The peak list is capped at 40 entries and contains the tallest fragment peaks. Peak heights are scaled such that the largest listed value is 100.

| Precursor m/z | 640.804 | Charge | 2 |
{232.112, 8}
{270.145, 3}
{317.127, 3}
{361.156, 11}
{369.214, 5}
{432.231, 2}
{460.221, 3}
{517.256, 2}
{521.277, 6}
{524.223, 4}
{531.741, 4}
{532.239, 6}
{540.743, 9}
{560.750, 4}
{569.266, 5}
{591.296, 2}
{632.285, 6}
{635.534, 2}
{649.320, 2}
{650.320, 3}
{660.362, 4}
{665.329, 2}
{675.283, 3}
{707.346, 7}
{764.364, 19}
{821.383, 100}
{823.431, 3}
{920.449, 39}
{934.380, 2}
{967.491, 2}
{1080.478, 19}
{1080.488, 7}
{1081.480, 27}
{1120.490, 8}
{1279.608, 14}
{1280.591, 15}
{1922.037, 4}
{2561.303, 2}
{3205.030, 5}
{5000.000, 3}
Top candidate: SLC(+57.02)VGGGEGSMVK 99%
PTMs: carbamidomethylation on C3 | Calculated mass: 1279.5901 Da | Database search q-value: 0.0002 | Measured neutral mass: 1279.593 Da | Residues the ladder does not order: S1-L2, G9-K13
Peaks accounted for: [(821.383, "y9"), (920.449, "y10"), (764.364, "y8"), (1080.478, "y11"), (1280.591, "prec"), (361.156, "b3"), (540.743, "y11 2+"), (707.346, "y7"), (521.277, "y5"), (632.285, "prec-NH3 2+"), (532.239, "y11-NH3 2+"), (531.741, "y11-H2O 2+"), (317.127, "C(+57.02)VG internal"), (460.221, "b4"), (650.320, "y6"), (432.231, "a4")]

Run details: Source organism: Adineta vaga. Conditions of this sample: material: whole animal soluble protein extract. Protease used: trypsin. Tandem mass spectra were obtained on timsTOF Pro.